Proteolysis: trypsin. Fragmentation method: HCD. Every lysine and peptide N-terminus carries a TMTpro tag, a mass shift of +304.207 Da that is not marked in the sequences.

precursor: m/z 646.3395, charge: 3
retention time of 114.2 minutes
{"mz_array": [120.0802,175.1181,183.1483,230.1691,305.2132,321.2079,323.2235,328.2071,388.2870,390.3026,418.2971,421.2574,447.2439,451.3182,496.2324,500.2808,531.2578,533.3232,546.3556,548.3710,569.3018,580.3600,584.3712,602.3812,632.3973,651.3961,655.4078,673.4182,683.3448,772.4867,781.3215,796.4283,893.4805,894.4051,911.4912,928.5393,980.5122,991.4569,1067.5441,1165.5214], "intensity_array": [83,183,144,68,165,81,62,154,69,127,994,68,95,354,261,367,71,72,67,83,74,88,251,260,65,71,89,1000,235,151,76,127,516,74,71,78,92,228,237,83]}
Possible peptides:
1. IPSAVSSPLNS(ph)PLDR - very high, 99%
Modified residues: phosphorylation on S11
Elemental formula: C75[13C]7H139N20[15N]2O29P
Precursor mass error: -1.3 ppm
Explained intensity: 78%
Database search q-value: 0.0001
Observed mass: 1935.997 Da
Order taken from the database: P2-S3, N10-S11, P12-D14
Marked peaks: 175.1181 y1; 305.2132 cleaved tag; 390.3026 a1; 418.2971 b1; 447.2439 y8-H3PO4++; 496.2324 y8++; 500.2808 y4; 569.3018 y5-H3PO4; 584.3712 b3-H2O; 602.3812 b3; 655.4078 b4-H2O; 673.4182 b4; 683.3448 y6-H3PO4; 772.4867 b5; 781.3215 y6; 796.4283 y7-H3PO4; 893.4805 y8-H3PO4; 894.4051 y7; 928.5393 b7-H2O; 980.5122 y9-H3PO4; 991.4569 y8; 1067.5441 y10-H3PO4; 1165.5214 y10